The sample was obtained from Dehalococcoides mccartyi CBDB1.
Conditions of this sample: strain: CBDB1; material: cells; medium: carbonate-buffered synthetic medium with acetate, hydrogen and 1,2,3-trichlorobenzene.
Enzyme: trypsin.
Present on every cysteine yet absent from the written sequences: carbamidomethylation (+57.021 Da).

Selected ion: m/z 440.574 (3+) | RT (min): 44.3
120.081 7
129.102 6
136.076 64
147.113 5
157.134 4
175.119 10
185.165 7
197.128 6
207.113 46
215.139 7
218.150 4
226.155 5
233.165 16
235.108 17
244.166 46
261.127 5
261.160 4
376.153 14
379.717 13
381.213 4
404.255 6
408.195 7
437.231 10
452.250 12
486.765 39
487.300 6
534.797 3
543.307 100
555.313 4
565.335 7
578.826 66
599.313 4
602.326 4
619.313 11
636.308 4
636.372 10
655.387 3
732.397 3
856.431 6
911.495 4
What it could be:
* YALVDRDQLAR (99%)
Mods: none | Formula: C57H94N18O18 | Monoisotopic mass: 1318.6993 Da | Share of listed intensity explained: 64% | Protein match: Type I-E CRISPR-associated protein Cas7/Cse4/CasC (cbdbA1520, A0A916KN74) | Taxon: Dehalococcoides mccartyi
Ions assigned:
- y1 +R, 175.119
- y4 +QLA, 487.300
- y5 +D, 602.326
- y6(2+) +R, 379.717
- y7(2+) +D, 437.231
- y8(2+) +V, 486.765
- y9(2+) +L, 543.307
- y10(2+) +A, 578.826
- b2 +YA, 235.108
- y7-17, 856.431
- y9-17(2+), 534.797
- a2, 207.113
- imm(Y), 136.076
Apparently also in the isolation window: ELALAYAK (2+, m/z 439.75): y1 147.113, y2 218.150, y3 381.213, y4 452.250, y5 565.335, y6 636.372, b7 732.397